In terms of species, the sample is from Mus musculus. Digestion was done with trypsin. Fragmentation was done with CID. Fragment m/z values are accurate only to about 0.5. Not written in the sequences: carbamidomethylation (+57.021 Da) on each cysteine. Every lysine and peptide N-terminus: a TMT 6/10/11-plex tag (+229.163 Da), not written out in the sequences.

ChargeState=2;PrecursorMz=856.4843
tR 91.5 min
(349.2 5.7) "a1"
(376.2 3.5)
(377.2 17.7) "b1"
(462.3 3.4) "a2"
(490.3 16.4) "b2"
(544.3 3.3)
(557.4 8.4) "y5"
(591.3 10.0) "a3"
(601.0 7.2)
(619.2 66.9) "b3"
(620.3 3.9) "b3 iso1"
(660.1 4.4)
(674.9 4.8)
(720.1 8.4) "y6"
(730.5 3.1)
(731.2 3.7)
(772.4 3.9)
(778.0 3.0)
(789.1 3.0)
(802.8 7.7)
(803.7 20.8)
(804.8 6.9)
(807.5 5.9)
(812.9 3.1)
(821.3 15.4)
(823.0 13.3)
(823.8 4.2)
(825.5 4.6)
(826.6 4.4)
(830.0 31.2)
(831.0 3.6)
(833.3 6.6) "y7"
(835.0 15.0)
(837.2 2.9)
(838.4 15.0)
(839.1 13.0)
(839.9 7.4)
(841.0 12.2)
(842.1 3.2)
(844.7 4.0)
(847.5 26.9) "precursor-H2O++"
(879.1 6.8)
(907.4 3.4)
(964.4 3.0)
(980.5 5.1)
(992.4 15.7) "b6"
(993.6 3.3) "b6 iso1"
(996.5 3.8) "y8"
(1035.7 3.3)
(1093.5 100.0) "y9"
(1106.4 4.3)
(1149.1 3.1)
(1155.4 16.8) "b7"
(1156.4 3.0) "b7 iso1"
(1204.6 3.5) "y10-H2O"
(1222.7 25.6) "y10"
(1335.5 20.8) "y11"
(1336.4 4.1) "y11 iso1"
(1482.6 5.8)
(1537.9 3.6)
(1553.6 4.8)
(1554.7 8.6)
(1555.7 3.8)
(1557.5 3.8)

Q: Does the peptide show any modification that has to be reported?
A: None.

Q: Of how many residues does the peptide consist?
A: Residue count: 12.

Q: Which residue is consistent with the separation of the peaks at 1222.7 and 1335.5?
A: It works out to 112.8, which fits leucine or isoleucine (L/I) (residue mass 113.1).

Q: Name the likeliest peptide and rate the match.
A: FLEPYIYPVVSR (prob. 0.99)

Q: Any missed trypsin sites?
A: There are none.